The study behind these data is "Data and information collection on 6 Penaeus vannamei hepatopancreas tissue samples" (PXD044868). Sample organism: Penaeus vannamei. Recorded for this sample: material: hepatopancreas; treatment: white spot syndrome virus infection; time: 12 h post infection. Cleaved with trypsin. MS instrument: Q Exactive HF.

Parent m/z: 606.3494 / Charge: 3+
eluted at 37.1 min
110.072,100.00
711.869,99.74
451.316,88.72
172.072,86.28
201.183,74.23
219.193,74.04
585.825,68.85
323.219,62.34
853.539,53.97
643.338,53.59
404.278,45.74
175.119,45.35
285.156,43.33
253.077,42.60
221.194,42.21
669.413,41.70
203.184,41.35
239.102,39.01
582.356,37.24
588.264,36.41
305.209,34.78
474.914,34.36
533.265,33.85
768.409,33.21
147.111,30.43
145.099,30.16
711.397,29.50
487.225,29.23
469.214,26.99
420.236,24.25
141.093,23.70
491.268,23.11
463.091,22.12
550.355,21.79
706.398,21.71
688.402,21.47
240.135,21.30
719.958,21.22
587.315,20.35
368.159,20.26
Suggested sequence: (+304.21)-VQSSLTSVEMK(+304.21) (0.99)
PTMs: an iTRAQ 8-plex tag on the N-terminus and an iTRAQ 8-plex tag on K11
Calculated mass: 1816.0226 Da
Cleavages seen: 5 of 10
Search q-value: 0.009
Protein match: ABC transporter (C7M84_017120, A0A3R7NRP2)
Position in protein: 296-306
Organism: Penaeus vannamei
Residues whose order the peaks leave open: Q2-S4, L5-V8
What each peak is:
451.316 y1 +K(+304.21)
582.356 y2 +M
711.397 y3 +E
404.278 b1 +(+304.21)-V
706.398 b4 +QSS
305.209 whole tag